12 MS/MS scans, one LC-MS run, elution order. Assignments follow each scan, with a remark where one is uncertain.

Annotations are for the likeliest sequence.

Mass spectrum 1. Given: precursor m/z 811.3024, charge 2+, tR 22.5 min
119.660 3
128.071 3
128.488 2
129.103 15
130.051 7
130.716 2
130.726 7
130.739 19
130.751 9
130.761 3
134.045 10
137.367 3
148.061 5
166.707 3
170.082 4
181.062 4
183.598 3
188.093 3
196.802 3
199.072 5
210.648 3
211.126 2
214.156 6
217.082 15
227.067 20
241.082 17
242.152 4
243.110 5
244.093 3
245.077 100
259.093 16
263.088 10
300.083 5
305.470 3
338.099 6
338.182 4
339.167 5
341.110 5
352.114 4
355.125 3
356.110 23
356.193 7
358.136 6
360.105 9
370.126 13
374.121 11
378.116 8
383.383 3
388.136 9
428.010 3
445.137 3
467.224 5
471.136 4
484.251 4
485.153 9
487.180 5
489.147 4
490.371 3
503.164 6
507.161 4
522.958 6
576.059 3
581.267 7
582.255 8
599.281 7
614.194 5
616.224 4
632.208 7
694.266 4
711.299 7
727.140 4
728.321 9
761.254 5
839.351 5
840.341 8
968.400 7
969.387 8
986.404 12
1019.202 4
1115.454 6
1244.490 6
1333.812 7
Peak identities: 245.077 = y2-18; 356.110 = int DEE-18; 241.082 = int EE-18; 259.093 = int EE; 370.126 = int EEE-18; 986.404 = b8; 374.121 = int DEE; 134.045 = y1; 263.088 = y2; 388.136 = int EEE; 360.105 = y3-18; 728.321 = b6; 582.255 = b5-17; 378.116 = y3; 840.341 = b7-17; 969.387 = b8-17; 356.193 = b3; 599.281 = b5; 968.400 = b8-18; 581.267 = b5-18; 711.299 = b6-17; 1115.454 = b9; 1244.490 = b10; 214.156 = a2; 503.164 = int DEEE; 358.136 = int NQD; 467.224 = b4-17; 487.180 = int NQDE; 839.351 = b7-18; 243.110 = int NQ; 339.167 = b3-17; 484.251 = b4; 242.152 = b2; 489.147 = y4-18; 338.182 = b3-18; 507.161 = y4; 244.093 = int QD
Hits: {"QINQDEEEEEDED": "probable"}
Molecular formula: C62H92N16O35
Observed mass: 1620.590 Da

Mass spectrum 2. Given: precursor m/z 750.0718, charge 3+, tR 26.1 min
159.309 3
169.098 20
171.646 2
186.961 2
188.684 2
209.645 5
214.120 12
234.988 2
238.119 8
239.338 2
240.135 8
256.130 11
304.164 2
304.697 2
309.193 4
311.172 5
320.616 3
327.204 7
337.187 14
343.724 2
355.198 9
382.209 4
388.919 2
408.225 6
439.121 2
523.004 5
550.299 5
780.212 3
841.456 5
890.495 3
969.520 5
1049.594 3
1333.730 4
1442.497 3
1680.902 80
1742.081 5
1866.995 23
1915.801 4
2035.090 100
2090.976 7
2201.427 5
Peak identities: 2035.090 = y20; 1680.902 = y16; 1866.995 = y18; 169.098 = int AP; 214.120 = b3; 256.130 = int PAS; 355.198 = int PASV; 240.135 = int AAP; 238.119 = int PAS-18; 327.204 = int PTK; 969.520 = y19^2; 550.299 = b7-18; 311.172 = b4; 309.193 = int PTK-18; 382.209 = b5; 890.495 = y17^2
Hits: {"AAAPASVPAQAPKRTQAPTKASE": "uncertain"}
Observed mass: 2247.194 Da

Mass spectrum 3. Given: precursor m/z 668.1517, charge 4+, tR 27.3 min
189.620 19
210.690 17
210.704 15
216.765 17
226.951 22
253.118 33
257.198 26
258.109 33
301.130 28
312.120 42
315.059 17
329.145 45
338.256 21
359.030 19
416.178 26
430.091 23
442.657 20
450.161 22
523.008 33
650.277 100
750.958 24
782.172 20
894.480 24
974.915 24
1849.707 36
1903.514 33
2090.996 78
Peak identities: none made
Hits: no peptide assigned
Observed mass: 2668.578 Da

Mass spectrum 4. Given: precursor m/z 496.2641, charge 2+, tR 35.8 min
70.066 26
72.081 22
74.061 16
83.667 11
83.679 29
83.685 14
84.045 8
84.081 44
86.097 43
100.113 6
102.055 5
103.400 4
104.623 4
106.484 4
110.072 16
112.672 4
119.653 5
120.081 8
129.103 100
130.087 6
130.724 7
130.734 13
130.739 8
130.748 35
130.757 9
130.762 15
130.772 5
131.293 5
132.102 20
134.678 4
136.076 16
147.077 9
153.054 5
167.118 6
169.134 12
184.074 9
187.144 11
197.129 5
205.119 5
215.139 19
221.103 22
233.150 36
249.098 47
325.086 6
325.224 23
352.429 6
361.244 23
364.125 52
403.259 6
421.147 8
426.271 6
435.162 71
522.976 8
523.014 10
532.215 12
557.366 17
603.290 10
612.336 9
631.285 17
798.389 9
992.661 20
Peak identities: 435.162 = b4; 364.125 = b3; 249.098 = b2; 84.081 = imm(K-17); 86.097 = imm(L/I); 233.150 = y2; 70.066 = imm(P); 325.224 = int PVK; 361.244 = y3; 221.103 = a2; 72.081 = imm(V); 132.102 = y1; 215.139 = y2-18; 557.366 = y5; 631.285 = b6; 110.072 = imm(H); 74.061 = imm(T); 169.134 = int PV-28; 532.215 = b5; 603.290 = a6; 84.045 = a1; 426.271 = int PVKT; 197.129 = int PV
Hits: {"(-17.03)-QHDAPVKTI": "secure"}
Molecular formula: C44H70N12O14
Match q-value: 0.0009
Observed mass: 990.514 Da

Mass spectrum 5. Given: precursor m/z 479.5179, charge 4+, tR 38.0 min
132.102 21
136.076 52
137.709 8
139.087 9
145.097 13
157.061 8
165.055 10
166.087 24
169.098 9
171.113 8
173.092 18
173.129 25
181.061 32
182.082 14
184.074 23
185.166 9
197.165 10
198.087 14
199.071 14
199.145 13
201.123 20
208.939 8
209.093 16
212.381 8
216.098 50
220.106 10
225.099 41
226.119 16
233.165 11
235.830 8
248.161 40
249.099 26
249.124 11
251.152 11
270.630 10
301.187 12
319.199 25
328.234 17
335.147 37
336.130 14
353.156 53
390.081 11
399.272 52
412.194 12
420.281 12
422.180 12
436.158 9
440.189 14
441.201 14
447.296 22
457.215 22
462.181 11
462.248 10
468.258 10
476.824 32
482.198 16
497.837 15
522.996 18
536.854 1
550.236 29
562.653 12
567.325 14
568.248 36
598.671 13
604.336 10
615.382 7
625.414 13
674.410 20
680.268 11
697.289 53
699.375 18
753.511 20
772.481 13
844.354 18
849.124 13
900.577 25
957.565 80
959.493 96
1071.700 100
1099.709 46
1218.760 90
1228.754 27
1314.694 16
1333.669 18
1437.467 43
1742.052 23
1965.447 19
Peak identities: 1071.700 = y9; 1218.760 = y10; 697.289 = b6; 353.156 = b3; 216.098 = b2; 248.161 = y2; 335.147 = b3-18; 568.248 = b5; 550.236 = b5-18; 319.199 = y3; 447.296 = y4; 674.410 = y11^2; 844.354 = b7; 328.234 = int KKA; 482.198 = int HSQE; 199.071 = b2-17; 440.189 = b4; 336.130 = b3-17; 198.087 = b2-18; 567.325 = y14^3; 301.187 = y3-18; 412.194 = a4; 422.180 = b4-18; 680.268 = b6-17
Hits: {"SQHSQEFINRLKKAKT": "secure"}
Molecular formula: C83H139N27O25
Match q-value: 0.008
Observed mass: 1914.042 Da

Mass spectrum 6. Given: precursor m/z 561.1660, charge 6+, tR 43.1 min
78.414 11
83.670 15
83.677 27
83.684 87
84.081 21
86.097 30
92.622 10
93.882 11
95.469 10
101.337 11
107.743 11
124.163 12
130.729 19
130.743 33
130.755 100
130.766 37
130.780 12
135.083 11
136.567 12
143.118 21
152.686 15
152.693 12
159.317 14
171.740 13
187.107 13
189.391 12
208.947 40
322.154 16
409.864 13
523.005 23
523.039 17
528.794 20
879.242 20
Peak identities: none made
Hits: no confident match
Observed mass: 3360.952 Da

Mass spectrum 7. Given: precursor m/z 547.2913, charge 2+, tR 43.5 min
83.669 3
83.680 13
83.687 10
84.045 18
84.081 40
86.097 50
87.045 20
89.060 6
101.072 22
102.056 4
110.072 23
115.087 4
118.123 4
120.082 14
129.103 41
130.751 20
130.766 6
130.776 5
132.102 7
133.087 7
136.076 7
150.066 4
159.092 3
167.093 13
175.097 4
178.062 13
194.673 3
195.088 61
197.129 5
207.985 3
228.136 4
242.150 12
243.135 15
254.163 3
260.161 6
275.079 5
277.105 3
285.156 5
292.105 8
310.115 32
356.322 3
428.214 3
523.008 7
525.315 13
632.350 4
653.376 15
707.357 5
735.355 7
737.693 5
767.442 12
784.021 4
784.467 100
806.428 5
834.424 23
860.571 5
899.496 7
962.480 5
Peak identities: 784.467 = y7; 195.088 = b2; 86.097 = imm(L/I); 310.115 = b3; 110.072 = imm(H); 834.424 = b8; 101.072 = imm(Q); 84.045 = imm(Q-17); 243.135 = y2-17; 653.376 = int PRTAVQ; 167.093 = a2; 525.315 = int PRTAV; 767.442 = y7-17; 242.150 = y2-18; 292.105 = b3-18; 132.102 = y1; 735.355 = b7; 899.496 = y8; 260.161 = y2; 806.428 = a8; 707.357 = a7; 962.480 = b9; 228.136 = int VQ; 254.163 = int PR
Hits: {"GHDPRTAVQL": "secure"}
Molecular formula: C46H76N16O15
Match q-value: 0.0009
Observed mass: 1092.568 Da

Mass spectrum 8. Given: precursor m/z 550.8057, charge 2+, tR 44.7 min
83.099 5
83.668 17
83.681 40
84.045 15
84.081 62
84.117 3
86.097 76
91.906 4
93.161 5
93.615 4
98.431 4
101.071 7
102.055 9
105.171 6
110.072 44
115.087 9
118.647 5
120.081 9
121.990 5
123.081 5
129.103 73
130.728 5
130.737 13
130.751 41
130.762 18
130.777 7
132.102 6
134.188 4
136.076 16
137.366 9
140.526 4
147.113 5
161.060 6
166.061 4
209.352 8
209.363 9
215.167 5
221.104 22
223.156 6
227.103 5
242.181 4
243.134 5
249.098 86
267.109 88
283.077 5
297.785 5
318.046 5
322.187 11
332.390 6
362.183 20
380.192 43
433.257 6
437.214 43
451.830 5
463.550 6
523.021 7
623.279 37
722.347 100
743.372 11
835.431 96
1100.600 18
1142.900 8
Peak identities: none made
Hits: no confident match
Observed mass: 1099.597 Da
Several fragments fit a peptide of similar m/z: EHIVADDRF, charge 2, m/z 551.27; its peaks: 267.109 = b2; 322.187 = y2; 380.192 = b3; 437.214 = y3; 623.279 = y5; 722.347 = y6; 835.431 = y7

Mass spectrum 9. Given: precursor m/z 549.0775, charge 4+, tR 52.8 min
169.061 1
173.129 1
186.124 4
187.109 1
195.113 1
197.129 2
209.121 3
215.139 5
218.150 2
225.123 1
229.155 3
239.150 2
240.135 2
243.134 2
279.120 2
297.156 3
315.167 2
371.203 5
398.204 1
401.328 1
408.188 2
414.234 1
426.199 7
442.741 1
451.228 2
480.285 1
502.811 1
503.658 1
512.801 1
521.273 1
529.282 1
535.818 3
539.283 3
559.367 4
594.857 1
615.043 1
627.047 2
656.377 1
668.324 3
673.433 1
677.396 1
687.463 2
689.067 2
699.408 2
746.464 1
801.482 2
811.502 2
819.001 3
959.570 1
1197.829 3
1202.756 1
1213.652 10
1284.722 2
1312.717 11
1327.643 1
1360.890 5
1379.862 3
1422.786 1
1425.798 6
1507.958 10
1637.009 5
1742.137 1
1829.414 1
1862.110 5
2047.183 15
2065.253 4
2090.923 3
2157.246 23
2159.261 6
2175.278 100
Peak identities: 2047.183 = b17; 1507.958 = y12; 426.199 = b4-18; 1862.110 = y15-17; 1360.890 = y11; 1637.009 = y13; 186.124 = y2-18; 559.367 = y5; 1197.829 = y10; 539.283 = b5-18; 668.324 = b6-18; 819.001 = y13^2; 297.156 = b3-18; 687.463 = y6; 627.047 = y15^3; 315.167 = b3; 169.061 = b2-18; 187.109 = y2-17
Hits: {"EGKELEFYLRKIKARKGK": "probable"}
Molecular formula: C100H169N29O26
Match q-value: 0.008
Observed mass: 2192.281 Da

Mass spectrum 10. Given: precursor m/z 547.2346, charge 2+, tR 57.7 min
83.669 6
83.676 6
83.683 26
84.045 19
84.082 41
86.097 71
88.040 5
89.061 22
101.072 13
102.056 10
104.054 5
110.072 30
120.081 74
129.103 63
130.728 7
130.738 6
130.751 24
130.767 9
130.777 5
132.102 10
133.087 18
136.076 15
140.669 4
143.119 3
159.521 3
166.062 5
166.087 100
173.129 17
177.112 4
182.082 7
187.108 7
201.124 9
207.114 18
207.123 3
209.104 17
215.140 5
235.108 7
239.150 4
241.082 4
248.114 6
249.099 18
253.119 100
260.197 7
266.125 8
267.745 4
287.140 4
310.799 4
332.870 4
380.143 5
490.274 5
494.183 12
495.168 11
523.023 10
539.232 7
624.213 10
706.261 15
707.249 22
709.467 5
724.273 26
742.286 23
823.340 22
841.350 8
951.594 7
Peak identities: 253.119 = y2; 166.087 = y1; 120.081 = imm(F); 110.072 = imm(H); 724.273 = b6-18; 742.286 = b6; 823.340 = b7-18; 84.045 = imm(E-18); 249.099 = b2-17; 173.129 = int TV-28; 101.072 = a1; 494.183 = b4-18; 495.168 = b4-17; 624.213 = b5-17; 102.056 = imm(E); 201.124 = int TV; 841.350 = b7; 266.125 = b2; 235.108 = y2-18; 187.108 = int VS; 248.114 = b2-18; 104.054 = imm(M); 88.040 = imm(D); 380.143 = b3-17
Hits: {"QHMDETVSF": "probable"}
Molecular formula: C46H68N12O17S
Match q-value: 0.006
Observed mass: 1092.455 Da

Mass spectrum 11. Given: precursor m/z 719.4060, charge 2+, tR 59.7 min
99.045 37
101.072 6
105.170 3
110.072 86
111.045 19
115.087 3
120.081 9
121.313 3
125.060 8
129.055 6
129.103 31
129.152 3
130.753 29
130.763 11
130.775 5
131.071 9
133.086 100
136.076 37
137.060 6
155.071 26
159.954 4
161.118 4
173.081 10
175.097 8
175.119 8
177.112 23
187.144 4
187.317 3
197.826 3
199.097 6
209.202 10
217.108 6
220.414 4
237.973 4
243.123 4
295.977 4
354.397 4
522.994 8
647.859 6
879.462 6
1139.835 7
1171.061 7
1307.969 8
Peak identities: none made
Hits: no peptide assigned
Observed mass: 1436.797 Da

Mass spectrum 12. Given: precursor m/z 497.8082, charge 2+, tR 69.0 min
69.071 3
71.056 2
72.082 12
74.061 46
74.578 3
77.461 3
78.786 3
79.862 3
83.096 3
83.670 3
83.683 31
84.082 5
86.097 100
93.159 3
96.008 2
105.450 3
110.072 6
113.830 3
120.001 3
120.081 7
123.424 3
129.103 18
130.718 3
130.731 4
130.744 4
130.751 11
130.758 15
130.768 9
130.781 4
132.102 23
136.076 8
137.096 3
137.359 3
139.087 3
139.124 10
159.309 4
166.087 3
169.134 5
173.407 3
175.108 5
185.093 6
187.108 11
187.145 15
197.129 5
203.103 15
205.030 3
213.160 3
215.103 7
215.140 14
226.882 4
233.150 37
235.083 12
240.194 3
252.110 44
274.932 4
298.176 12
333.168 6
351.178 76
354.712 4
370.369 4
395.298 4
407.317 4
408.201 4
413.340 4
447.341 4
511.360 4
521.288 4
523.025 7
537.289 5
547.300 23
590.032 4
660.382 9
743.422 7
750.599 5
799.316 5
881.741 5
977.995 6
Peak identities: 86.097 = imm(L/I); 74.061 = imm(T); 252.110 = b2; 233.150 = y2; 132.102 = y1; 215.140 = y2-18; 235.083 = b2-17; 72.082 = imm(V); 110.072 = imm(H); 84.082 = imm(K-17); 521.288 = b5; 408.201 = b4
Hits: {"NHGVLKITI": "outside chance"}
Observed mass: 993.602 Da

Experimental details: The sample was taken from Homo sapiens. The sample: material: leukemic blasts; clinical group: acute myeloid leukemia; extract: MHC class I peptides. Digestion enzyme: none used. The data come from Q Exactive HF.